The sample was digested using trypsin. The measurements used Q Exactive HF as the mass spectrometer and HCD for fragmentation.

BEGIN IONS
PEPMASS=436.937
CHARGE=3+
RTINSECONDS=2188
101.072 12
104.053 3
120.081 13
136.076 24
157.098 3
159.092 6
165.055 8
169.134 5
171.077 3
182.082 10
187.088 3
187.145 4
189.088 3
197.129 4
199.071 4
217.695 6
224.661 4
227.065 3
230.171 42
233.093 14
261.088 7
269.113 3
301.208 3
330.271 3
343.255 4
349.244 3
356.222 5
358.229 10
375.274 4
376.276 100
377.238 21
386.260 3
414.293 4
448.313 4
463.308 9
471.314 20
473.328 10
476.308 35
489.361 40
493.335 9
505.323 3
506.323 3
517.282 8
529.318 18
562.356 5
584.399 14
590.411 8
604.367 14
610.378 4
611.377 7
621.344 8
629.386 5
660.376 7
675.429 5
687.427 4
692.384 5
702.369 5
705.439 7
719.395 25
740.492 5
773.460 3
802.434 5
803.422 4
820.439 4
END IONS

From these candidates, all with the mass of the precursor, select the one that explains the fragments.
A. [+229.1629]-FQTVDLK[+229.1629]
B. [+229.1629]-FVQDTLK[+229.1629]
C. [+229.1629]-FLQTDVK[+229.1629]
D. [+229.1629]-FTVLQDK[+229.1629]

Best fit: B
Number of matched b and y ions: 4 for A, 9 for B, 2 for C and 2 for D.

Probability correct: 99%
Peak assignments: 376.28 = y1, 489.36 = y2, 590.41 = y3, 705.44 = y4, 377.24 = b1, 476.31 = b2, 604.37 = b3, 719.40 = b4, 820.44 = b5, 687.43 = y4-H2O, 702.37 = b4-NH3, 802.43 = b5-H2O, 803.42 = b5-NH3, 349.24 = a1, 448.31 = a2, 101.07 = imm Q, 120.08 = imm F, 230.17 = cleaved tag